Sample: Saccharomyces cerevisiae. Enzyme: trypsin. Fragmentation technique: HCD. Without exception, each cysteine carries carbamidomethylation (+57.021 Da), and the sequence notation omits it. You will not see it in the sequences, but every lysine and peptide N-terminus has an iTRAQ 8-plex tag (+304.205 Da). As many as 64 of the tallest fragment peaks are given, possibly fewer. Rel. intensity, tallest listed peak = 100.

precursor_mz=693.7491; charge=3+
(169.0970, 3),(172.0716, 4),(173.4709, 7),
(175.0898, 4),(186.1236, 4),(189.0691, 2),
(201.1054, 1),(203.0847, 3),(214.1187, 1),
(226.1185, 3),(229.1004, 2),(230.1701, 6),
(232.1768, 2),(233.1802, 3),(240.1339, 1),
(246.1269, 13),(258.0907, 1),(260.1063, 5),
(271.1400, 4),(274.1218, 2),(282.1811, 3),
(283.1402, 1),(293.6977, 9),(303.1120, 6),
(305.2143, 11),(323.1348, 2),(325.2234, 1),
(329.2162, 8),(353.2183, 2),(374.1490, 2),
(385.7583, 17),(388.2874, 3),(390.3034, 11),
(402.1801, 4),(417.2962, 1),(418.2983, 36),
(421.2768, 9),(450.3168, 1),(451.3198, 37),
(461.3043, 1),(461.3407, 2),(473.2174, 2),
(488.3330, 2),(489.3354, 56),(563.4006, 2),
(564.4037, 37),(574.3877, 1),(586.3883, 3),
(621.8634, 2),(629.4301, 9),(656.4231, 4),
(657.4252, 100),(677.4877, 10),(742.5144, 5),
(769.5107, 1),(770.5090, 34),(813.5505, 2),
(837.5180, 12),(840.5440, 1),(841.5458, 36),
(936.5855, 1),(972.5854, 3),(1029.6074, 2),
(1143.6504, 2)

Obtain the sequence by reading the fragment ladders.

The precursor, m/z 693.7491 with charge state 3+, has neutral mass 2078.225 Da.

In the y series, reading runs from the C-terminus and begins at water plus a proton (19.018):
y1 451.3198: +432.3020 = K(+304.21)
y2 564.4037: +113.0839 = L/I
y3 677.4877: +113.0840 = L/I
y4 837.5180: +160.0303 = C(+57.02)
y5 936.5855: +99.0675 = V
Step from the last y ion to MH+: 1142.65 = a gap (residues unknown)

b series from the N-terminal end, starting value H+ (1.007):
b1 418.2983: +417.2910 = L/I with the terminal +304.21
b2 489.3354: +71.0371 = A
b3 586.3883: +97.0529 = P
b4 657.4252: +71.0369 = A
b5 770.5090: +113.0838 = L/I
b6 841.5458: +71.0368 = A
b7 972.5854: +131.0396 = M
b8 1029.6074: +57.0220 = G
b9 1143.6504: +114.0430 = N

The assignment is IAPALAMGNVCILK, and calculation gives its mass as 2078.221 Da. The steps do not tell L from I, so the letters chosen there are not shown by the ladders.

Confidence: very strong
Assignments: 169.0970 is int AP, 172.0716 is int GN, 175.0898 is int AM-CO, 186.1236 is int NV-CO, 189.0691 is int MG, 203.0847 is int AM, 214.1187 is int NV, 240.1339 is int APA, 246.1269 is int CI-CO, 260.1063 is int VC, 271.1400 is int GNV, 274.1218 is int CI, 282.1811 is int PAL, 303.1120 is int MGN, 305.2143 is whole tag, 353.2183 is int APAL, 374.1490 is int NVC, 390.3034 is a_1, 402.1801 is int MGNV, 418.2983 is b_1, 451.3198 is y_1, 461.3407 is a_2, 489.3354 is b_2, 564.4037 is y_2, 586.3883 is b_3, 629.4301 is a_4, 657.4252 is b_4, 677.4877 is y_3, 742.5144 is a_5, 770.5090 is b_5, 813.5505 is a_6, 837.5180 is y_4, 841.5458 is b_6, 936.5855 is y_5, 972.5854 is b_7, 1029.6074 is b_8, 1143.6504 is b_9